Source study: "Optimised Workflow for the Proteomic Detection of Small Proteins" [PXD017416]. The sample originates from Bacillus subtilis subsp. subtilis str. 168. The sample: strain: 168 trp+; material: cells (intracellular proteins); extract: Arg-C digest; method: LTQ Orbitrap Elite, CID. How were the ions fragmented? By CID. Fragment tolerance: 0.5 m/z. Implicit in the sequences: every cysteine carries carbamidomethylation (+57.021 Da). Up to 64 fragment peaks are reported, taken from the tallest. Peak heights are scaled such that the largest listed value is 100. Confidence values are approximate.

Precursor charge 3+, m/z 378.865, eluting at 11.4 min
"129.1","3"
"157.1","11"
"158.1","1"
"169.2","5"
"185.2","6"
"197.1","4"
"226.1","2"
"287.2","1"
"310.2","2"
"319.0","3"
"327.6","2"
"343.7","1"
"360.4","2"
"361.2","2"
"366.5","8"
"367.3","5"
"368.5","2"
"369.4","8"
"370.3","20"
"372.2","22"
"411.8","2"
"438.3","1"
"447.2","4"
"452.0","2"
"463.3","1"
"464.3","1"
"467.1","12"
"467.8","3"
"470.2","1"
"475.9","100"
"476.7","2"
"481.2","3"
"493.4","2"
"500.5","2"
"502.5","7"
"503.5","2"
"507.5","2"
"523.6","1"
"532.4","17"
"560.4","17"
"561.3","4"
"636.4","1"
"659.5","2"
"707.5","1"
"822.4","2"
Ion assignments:
310.2,y2 +YK
481.2,y4 +NG
411.8,y7^2 +PED
475.9,y8^2 +K
532.4,y9^2 +I
185.2,b2 +AI
129.1,y1-H2O
157.1,a2 or b3^2
467.1,y8-H2O^2 or y8-NH3^2
Interpretation: AIKPEDNGYK
Confidence: confident, 99%
Modifications: none | Calculated monoisotopic mass: 1133.5717 Da | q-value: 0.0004 | Species: Bacillus subtilis | Precursor neutral mass: 1133.573 Da | Residues the ladder does not order: P4-D6, N7-G8, Y9-K10